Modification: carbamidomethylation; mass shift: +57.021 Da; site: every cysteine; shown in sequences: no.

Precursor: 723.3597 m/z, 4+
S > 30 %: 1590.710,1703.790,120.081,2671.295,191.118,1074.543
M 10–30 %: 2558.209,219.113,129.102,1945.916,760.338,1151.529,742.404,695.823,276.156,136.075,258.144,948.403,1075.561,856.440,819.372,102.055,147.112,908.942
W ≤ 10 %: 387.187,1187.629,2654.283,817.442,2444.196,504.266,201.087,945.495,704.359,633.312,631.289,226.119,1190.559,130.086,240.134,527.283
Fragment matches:
1590.710 y14
1703.790 y15
120.081 immonium F
191.118 a2
1074.543 b9
219.113 b2
129.102 y1-18
1945.916 y17
760.338 y13(2+)
695.823 y12(2+)
276.156 y2
258.144 y2-18
819.372 y7
102.055 immonium E
147.112 y1
908.942 y16(2+)
387.187 y3-18
1187.629 b10
2654.283 y23-18
817.442 b7
2444.196 y21
504.266 y4
201.087 internal AE
945.495 b8
704.359 b6
633.312 y5
1190.559 y10
130.086 y1-17
Top hit: AFIDKELQEILAEEANKEGEEVEEK - 99%
Precursor error: -1.2 ppm; From protein: PFTAIRE-interacting factor 1B (Pif1B, Q8WTI7); Residues: 665-689; Measured neutral mass: 2889.410 Da; Order taken from the database: A1-F2, I3-D4, K5-E6, E14-A15, N16-E18, G19-E20, V22-E23

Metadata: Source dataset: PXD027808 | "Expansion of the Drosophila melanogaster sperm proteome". Origin (species): Drosophila melanogaster. Recorded for this sample: strain: w1118; material: sperm from seminal vesicles; time: 7 days old; medium: cornmeal medium. Proteins were digested with trypsin. The instrument used was Q Exactive.